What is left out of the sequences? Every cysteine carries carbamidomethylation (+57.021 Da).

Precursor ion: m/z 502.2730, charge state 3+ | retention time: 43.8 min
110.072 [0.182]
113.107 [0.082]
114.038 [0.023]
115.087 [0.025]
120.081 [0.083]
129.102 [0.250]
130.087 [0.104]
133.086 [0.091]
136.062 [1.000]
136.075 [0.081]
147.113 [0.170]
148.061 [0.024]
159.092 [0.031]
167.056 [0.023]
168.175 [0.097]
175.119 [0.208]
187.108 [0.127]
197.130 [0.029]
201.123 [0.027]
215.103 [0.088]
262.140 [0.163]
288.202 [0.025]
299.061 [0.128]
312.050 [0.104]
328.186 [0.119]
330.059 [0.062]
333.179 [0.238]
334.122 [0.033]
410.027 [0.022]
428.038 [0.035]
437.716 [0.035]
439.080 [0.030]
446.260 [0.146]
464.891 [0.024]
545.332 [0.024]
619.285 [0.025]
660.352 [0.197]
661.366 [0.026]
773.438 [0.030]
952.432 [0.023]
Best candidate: M(ox)NKTQLIDVIADK
Posterior probability: 0.99
Chemical formula: C64H113N17O22S | Theoretical neutral mass: 1503.7967 Da | Intensity explained: 35% | Backbone bonds with an ion: 8 of 12
Peaks accounted for:
- 147.113: y1 +K
- 262.140: y2 +D
- 333.179: y3 +A
- 446.260: y4 +I
- 545.332: y5 +V
- 660.352: y6 +D
- 773.438: y7 +I
- 619.285: b5
- 129.102: y1-H2O
- 130.087: y1-NH3
- 328.186: int. IDV

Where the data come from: Peptides were generated by digestion with trypsin.